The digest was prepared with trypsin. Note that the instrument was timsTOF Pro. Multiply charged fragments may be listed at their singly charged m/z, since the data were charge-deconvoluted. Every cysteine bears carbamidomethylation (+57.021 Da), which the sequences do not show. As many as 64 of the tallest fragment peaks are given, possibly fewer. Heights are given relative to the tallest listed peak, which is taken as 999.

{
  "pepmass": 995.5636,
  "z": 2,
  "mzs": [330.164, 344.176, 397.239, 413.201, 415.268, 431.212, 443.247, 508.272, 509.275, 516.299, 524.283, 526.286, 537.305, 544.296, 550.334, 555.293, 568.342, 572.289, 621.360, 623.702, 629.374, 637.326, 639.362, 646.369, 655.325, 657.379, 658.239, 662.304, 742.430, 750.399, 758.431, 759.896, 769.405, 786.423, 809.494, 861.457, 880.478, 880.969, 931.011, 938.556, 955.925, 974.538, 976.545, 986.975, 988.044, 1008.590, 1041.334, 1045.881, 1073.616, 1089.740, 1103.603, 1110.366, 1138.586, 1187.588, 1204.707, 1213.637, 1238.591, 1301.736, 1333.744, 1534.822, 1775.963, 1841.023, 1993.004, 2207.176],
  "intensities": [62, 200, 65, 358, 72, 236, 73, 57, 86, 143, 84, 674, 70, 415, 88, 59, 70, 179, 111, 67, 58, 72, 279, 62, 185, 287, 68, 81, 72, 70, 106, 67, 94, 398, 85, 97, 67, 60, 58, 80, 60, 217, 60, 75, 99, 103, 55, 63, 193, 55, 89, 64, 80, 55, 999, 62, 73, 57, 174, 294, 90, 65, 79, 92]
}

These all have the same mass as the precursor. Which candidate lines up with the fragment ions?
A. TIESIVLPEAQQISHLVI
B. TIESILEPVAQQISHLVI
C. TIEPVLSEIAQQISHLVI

The answer is B. Matching the b and y ions to the spectrum gives 8 for A, 12 for B and 6 for C.

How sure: 0.99
Assignments: 568.34 (y5), 809.49 (y7), 1008.59 (y9), 1204.71 (y11), 1333.74 (y12), 1775.96 (y16), 344.18 (b3), 431.21 (b4), 544.30 (b5), 657.38 (b6), 786.42 (b7), 880.48 (b16²⁺), 550.33 (y5-H2O), 413.20 (b4-H2O), 526.29 (b5-H2O), 639.36 (b6-H2O), 1841.02 (b17-H2O), 516.30 (a5), 758.43 (a7), 330.16 (internal-IES), 443.25 (internal-IESI), 524.28 (internal-PVAQQ)